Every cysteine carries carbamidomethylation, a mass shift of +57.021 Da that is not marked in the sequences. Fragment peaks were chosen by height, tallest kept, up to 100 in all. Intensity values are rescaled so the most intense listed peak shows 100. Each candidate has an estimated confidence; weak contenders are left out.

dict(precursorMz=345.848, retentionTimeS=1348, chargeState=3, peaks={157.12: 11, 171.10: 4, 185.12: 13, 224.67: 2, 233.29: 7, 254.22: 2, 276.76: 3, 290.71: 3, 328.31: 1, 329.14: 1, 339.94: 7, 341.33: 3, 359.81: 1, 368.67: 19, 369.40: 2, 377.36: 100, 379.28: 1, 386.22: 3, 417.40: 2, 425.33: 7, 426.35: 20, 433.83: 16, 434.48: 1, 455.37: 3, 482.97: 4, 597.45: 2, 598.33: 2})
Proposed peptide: ALRPNGLS(+79.97)K
Conf.: 0.95
Modified residues: phosphorylation on S8
Chemical formula: C41H75N14O15P
Monoisotopic mass: 1034.5274 Da
Explained intensity: 74%
Cleavages seen: 4 of 8
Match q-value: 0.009
Explained peaks: 426.35 y7(2+); 482.97 y8(2+); 185.12 b2; 341.33 b3; 276.76 b5(2+); 386.22 y4-98; 290.71 y5-18(2+); 597.45 y6-98; 377.36 y7-98(2+); 433.83 y8-98(2+); 157.12 a2

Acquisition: Species sampled: Arabidopsis thaliana. The sample: material: recombinant phototropin2 protein; genotype: wild type Phot2. Digestion protease: trypsin. Recorded with CID fragmentation (instrument: LTQ Orbitrap). The fragment scans are low resolution (about ±0.5 m/z).